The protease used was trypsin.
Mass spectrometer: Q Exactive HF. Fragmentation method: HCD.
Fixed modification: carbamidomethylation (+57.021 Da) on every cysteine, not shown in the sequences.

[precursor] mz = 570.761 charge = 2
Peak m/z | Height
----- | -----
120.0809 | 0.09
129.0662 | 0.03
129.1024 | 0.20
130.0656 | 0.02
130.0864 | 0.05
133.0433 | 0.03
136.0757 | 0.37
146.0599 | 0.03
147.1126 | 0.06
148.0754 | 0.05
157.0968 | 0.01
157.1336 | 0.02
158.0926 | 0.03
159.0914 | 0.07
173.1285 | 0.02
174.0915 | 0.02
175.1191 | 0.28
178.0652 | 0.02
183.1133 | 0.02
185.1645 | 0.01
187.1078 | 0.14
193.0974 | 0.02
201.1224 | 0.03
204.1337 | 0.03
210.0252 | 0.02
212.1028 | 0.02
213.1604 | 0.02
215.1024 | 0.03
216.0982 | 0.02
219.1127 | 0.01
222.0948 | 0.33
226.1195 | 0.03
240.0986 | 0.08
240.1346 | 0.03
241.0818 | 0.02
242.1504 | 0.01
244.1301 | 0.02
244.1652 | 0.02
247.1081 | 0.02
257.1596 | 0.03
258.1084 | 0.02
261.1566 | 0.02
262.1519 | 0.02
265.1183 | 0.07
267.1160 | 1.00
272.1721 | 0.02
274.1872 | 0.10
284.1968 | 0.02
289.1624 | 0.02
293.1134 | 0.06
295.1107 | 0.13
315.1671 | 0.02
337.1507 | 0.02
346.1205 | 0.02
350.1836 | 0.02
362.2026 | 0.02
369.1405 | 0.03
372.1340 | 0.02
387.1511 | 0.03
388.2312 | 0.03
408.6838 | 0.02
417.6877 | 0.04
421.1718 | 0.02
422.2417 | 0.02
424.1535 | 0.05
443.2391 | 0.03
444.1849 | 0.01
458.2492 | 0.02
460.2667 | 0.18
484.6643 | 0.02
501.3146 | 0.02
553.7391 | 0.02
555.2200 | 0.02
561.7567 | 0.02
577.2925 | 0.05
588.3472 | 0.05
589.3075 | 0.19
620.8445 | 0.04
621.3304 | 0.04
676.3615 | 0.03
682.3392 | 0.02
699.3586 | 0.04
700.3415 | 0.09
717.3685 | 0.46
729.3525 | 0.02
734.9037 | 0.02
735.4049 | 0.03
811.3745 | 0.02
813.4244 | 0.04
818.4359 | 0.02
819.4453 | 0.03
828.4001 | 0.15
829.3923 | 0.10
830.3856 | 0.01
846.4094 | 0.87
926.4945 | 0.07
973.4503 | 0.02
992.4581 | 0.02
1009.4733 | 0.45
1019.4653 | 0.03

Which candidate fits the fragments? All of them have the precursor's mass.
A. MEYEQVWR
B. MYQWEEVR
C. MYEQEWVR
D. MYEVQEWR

C
Matches among the b and y ions: 5 for A, 5 for B, 9 for C and 6 for D.

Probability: 0.99
Peaks accounted for:
ion	m/z
immonium Y	136.08
y1-NH3	158.09
immonium W	159.09
y1	175.12
int EQ-H2O	240.10
y2-NH3	257.16
int EQ	258.11
int YE-CO	265.12
a2	267.12
y2	274.19
int YE	293.11
b2	295.11
y5-H2O++	350.18
int EQE-H2O	369.14
int EQE	387.15
int YEQ	421.17
b3	424.15
y3-NH3	443.24
int QEW	444.18
y3	460.27
precursor-H2O++	561.76
y4	589.31
y5-H2O	699.36
y5-NH3	700.34
y5	717.37
y6-H2O	828.40
y6	846.41
y7	1009.47